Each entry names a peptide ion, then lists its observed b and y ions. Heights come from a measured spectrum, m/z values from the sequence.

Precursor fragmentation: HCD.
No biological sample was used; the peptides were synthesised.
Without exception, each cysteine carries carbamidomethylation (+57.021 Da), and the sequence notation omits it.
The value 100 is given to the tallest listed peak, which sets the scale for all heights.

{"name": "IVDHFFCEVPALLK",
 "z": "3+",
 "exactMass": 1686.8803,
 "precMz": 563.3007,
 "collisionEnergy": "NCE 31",
 "x": [147.11,213.16,260.20,271.19,306.66,373.28,444.32,460.21,465.25,524.73,541.37,612.31,640.44,738.37,759.38,769.48,787.91,919.41,929.51,1048.46,1076.58,1147.52],
 "int": [6,6,12,25,1,10,7,5,7,2,100,12,12,7,16,9,11,10,8,33,8,2],
 "label": ["y(1)","b(2)","y(2)","y(5)++","b(5)++","y(3)","y(4)","b(7)++","b(4)","b(8)++","y(5)","b(5)","y(6)","y(12)++","b(6)","y(7)","y(13)++","b(7)","y(8)","b(8)","y(9)","b(9)"]}

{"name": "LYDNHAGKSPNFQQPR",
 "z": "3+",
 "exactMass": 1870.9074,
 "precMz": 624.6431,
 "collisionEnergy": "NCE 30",
 "x": [175.12,272.17,277.15,392.18,400.23,443.73,450.22,487.25,493.74,506.22,528.29,542.26,551.29,579.80,599.29,615.32,643.28,672.82,675.36,683.85,714.32,736.85,740.87,771.34,789.40,798.39,879.92,886.45,899.44,973.48,986.47,1158.60,1229.64],
 "int": [7,36,24,13,31,100,7,22,22,7,64,7,7,29,11,58,22,9,73,49,22,2,31,11,47,82,49,73,20,36,13,13,9],
 "label": ["y(1)","y(2)","b(2)","b(3)","y(3)","y(7)++","b(8)++","y(8)++","b(9)++","b(4)","y(4)","b(10)++","y(9)++","y(10)++","b(11)++","y(11)++","b(5)","b(12)++","y(5)","y(12)++","b(6)","b(13)++","y(13)++","b(7)","y(6)","y(14)++","y(15)++","y(7)","b(8)","y(8)","b(9)","y(10)","y(11)"]}

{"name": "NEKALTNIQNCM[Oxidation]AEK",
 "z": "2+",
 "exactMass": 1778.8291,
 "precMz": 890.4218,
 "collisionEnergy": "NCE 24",
 "x": [147.11,244.09,276.16,347.19,372.19,443.22,494.23,556.31,654.26,657.36,768.30,768.88,817.37,833.40,884.48,896.36,1009.44,1012.54,1123.49,1126.59,1224.53,1337.62,1408.66,1433.65,1536.75,1633.73],
 "int": [17,41,8,11,30,95,12,92,20,38,49,100,17,20,34,68,47,17,71,9,92,71,91,11,12,8],
 "label": ["y(1)","b(2)","y(2)","y(3)","b(3)","b(4)","y(4)","b(5)","y(5)","b(6)","y(6)","y(13)++","b(14)++","y(14)++","b(8)","y(7)","y(8)","b(9)","y(9)","b(10)","y(10)","y(11)","y(12)","b(12)","y(13)","b(14)"]}

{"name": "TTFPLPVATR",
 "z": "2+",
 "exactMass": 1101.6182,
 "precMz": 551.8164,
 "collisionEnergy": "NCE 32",
 "x": [175.12,203.10,272.17,328.71,347.20,377.23,446.27,447.22,450.77,543.32,656.41,753.46,900.53],
 "int": [2,11,10,2,2,7,2,1,10,55,11,100,18],
 "label": ["y(1)","b(2)","y(5)++","y(6)++","y(3)","y(7)++","y(4)","b(4)","y(8)++","y(5)","y(6)","y(7)","y(8)"]}

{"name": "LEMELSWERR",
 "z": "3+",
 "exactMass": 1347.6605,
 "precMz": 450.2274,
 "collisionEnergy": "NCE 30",
 "x": [175.12,243.13,331.22,367.19,374.17,423.73,488.25,553.77,618.30,733.37],
 "int": [7,12,7,3,1,15,12,100,60,2],
 "label": ["y(1)","b(2)","y(2)","y(5)++","b(3)","y(6)++","y(7)++","y(8)++","y(9)++","y(5)"]}

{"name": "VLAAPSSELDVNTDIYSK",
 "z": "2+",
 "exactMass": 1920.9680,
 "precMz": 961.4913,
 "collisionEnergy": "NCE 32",
 "x": [147.11,213.16,234.14,284.20,355.23,397.21,510.29,625.32,726.37,755.39,784.38,819.90,840.41,939.48,1054.51,1167.59,1296.63,1297.66,1383.66,1470.70,1567.75,1638.79,1709.82],
 "int": [7,82,16,100,11,22,11,7,12,2,27,5,21,22,22,16,6,3,11,11,44,3,4],
 "label": ["y(1)","b(2)","y(2)","b(3)","b(4)","y(3)","y(4)","y(5)","y(6)","b(8)","y(14)++","y(15)++","y(7)","y(8)","y(9)","y(10)","y(11)","b(13)","y(12)","y(13)","y(14)","y(15)","y(16)"]}